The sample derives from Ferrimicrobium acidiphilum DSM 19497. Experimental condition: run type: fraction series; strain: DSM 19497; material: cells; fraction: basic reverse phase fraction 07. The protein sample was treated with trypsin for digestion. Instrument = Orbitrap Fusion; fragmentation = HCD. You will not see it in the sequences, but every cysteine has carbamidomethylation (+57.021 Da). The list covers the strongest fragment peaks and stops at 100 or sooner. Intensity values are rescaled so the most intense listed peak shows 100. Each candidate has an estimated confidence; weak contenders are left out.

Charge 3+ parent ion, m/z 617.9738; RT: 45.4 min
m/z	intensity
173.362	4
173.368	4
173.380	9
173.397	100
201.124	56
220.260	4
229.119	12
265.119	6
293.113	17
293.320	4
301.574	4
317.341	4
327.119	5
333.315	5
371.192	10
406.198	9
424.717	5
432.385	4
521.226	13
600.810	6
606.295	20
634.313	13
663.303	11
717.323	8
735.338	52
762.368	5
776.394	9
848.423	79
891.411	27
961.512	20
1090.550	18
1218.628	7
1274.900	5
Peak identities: y5 at 606.295, y6 at 735.338, y7 at 848.423, y7++ at 424.717, y8 at 961.512, y9 at 1090.550, b2 at 229.119, b4 at 521.226, b5 at 634.313, b6 at 762.368, b7 at 891.411, y6-H2O at 717.323, y10-H2O++ at 600.810, a2 at 201.124, internal YE-CO at 265.119, internal YE at 293.113, internal ELQ at 371.192, internal IYE at 406.198
Peptide call: DIYELQEILECEAVK
How sure: confident
Other candidates: none found
Chemical formula: C81H130N18O29S | Intensity explained: 67% | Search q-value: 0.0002 | Source protein: HTH-type transcriptional regulator McbR (mcbR3, A0A0D8FU66) | Location: 104-118 | Species: Ferrimicrobium acidiphilum